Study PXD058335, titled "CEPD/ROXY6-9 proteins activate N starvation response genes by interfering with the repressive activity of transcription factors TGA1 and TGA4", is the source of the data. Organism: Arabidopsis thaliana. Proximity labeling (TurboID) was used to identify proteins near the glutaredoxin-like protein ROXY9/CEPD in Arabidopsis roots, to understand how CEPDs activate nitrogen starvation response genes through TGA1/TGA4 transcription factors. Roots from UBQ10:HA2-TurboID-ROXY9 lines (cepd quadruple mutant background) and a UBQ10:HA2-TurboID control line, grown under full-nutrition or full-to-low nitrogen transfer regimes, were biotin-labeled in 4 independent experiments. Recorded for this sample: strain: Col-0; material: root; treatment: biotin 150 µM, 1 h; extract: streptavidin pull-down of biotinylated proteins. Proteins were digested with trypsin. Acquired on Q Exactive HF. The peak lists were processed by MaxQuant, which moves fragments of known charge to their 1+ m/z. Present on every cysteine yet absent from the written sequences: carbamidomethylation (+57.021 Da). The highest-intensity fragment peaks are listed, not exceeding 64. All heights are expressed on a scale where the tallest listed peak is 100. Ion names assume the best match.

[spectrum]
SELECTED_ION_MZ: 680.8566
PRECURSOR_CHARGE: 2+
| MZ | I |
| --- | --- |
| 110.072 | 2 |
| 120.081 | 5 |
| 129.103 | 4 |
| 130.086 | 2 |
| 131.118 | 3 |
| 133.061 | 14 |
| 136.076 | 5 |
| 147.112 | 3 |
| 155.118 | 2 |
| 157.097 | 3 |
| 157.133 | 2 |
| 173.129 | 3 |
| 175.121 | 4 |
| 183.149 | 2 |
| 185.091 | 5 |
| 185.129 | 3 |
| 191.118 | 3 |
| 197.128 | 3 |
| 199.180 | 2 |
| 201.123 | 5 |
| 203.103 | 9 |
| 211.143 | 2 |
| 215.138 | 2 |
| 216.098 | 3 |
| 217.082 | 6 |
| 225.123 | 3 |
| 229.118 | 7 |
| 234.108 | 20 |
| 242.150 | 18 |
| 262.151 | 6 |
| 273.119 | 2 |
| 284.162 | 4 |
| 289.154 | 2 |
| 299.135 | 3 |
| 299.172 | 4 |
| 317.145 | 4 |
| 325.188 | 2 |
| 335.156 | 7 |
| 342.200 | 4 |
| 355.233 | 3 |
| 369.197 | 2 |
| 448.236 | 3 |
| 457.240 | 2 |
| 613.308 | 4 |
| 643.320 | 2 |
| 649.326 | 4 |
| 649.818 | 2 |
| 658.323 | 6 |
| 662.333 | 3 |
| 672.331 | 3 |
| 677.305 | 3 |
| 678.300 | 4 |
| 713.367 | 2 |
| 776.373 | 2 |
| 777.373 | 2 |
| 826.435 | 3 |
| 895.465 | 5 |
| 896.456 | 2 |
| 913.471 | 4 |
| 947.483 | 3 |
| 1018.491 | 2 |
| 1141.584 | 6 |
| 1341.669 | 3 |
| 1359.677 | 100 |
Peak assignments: y(1) +N (133.061); y(2) +T (234.108); y(3) +T (335.156); y(4) +I (448.236); b(2) +IQ (242.150); b(3) +L (355.233); b(9) (826.435); b(10) +S (913.471); y(2)-H2O (216.098); y(2)-NH3 (217.082); y(3)-H2O (317.145); b(2)-NH3 (225.123); b(10)-H2O (895.465); internal-QGS (273.119); internal-QLG (299.172)
Proposed peptide: IQLGQGSAASITTN
Confidence: firm, 99%
Mods: none
Calculated mass: 1359.6994 Da
Share of listed intensity explained: 28%
Backbone bonds with an ion: 7 of 13
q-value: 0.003
Precursor neutral mass: 1359.699 Da
Termini: one end was not made by the enzyme
Stretches of unproven order: I1-Q2, G4-A9